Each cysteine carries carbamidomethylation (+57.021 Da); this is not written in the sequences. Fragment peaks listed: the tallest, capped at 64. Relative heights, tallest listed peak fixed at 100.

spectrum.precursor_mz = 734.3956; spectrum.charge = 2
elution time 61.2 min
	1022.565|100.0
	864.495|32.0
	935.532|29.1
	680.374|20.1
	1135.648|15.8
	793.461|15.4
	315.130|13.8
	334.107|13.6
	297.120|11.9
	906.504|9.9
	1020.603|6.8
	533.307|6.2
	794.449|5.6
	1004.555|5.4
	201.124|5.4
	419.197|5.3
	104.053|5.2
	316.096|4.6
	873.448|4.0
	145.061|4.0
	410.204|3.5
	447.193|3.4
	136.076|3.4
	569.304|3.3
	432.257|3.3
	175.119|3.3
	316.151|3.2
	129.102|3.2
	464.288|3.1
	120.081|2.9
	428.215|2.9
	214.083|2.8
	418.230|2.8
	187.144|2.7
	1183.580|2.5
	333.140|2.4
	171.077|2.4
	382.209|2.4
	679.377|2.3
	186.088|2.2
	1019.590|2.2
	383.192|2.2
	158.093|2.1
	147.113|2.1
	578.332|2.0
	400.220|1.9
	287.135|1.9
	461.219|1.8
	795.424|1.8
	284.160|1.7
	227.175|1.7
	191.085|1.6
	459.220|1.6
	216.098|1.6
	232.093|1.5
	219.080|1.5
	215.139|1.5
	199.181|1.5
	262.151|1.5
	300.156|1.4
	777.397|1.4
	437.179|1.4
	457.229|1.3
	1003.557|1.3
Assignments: {"175.12": "y_1 +R", "262.15": "y_2 +S", "432.26": "y_4 +GL", "533.31": "y_5 +T", "680.37": "y_6 +F", "793.46": "y_7 +L", "864.50": "y_8 +A", "935.53": "y_9 +A", "1022.57": "y_10 +S", "1135.65": "y_11 +I", "145.06": "b_2 +SG", "232.09": "b_3 +S", "333.14": "b_4 +T", "158.09": "y_1-NH3", "1004.56": "y_10-H2O", "214.08": "b_3-H2O", "315.13": "b_4-H2O", "428.22": "b_5-H2O", "187.14": "internal TI-CO", "201.12": "internal IS", "215.14": "internal TI", "120.08": "imm. F"}
Peptide call: SGSTISAALFTGLSR, probability 99%
PTMs: none
Chemical formula: C63H106N18O22
Monoisotopic mass: 1466.7729 Da
Precursor error: +2.5 ppm
Cleavages seen: 12 of 14
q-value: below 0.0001
Stretches of unproven order: S1-G2, G12-L13
Probably mixed in: MSDIIINTNFGIK/2 at m/z 733.39, with y_1 147.11, b_2 219.08, b_3 334.11, b_4 447.19, y_4 464.29, y_5 578.33, y_6 679.38, y_8 906.50, y_9 1019.59

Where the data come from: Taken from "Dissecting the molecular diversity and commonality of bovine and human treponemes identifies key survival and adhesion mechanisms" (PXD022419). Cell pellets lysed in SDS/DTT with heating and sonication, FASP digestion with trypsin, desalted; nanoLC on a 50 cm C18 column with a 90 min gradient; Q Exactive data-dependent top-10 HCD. Recorded for this sample: organism: Treponema phagedenis; material: cell pellet. Proteolysis was carried out with trypsin. The instrument in this experiment was Q Exactive.